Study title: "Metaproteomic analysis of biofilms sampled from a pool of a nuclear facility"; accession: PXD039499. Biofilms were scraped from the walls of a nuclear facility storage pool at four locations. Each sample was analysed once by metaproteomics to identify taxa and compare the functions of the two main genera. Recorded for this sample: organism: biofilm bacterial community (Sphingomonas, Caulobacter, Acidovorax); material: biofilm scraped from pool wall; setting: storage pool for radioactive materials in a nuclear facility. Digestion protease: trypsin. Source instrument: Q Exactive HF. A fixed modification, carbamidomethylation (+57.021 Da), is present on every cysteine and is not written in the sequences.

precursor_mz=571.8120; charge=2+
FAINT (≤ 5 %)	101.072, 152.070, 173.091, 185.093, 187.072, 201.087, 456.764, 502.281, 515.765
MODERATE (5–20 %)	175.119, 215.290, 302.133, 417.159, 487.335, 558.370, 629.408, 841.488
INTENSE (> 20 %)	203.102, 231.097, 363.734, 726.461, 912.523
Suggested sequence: TEADPAAAIKR
Confidence: confident
Close rivals: none
Modified residues: none
Matched intensity: 93%
Backbone bonds with an ion: 7 of 10
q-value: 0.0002
Observed mass: 1141.609 Da
Annotation: 726.461: y7; 231.097: b2; 203.102: a2; 363.734: y7^2; 912.523: y9; 841.488: y8; 175.119: y1; 629.408: y6; 558.370: y5; 302.133: b3; 487.335: y4; 417.159: b4; 201.087: int. EA; 173.091: int. EA-CO; 187.072: int. AD; 456.764: y9^2